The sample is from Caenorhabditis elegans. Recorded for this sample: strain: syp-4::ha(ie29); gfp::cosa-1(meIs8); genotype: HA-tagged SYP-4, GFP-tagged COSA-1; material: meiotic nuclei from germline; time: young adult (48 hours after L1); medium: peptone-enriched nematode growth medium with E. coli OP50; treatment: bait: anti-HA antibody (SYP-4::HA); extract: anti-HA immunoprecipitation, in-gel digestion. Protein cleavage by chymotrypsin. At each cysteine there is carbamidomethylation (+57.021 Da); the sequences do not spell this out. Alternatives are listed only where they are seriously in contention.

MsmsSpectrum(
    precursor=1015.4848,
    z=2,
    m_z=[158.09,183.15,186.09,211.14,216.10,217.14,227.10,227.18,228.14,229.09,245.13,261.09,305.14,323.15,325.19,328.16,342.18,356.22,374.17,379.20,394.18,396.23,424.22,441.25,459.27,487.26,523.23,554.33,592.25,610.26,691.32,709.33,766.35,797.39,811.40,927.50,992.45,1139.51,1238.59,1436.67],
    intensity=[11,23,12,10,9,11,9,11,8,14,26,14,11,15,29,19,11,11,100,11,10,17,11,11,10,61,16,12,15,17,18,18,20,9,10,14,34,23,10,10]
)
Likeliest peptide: NAHAESVGPEFVTNPINAY [secure]
Intensity explained: 53%; Neutral mass: 2028.955 Da; Specificity: one end was not made by the enzyme
Annotation:
a_2 158.09
b_2 186.09
b_3-H2O 305.14
b_3 323.15
NPI internal 325.19
PEF internal 374.17
b_4 394.18
PINA internal 396.23
b_5 523.23
b_6-H2O 592.25
b_6 610.26
b_7-H2O 691.32
b_7 709.33
b_8 766.35
b_10 992.45
b_11 1139.51
b_12 1238.59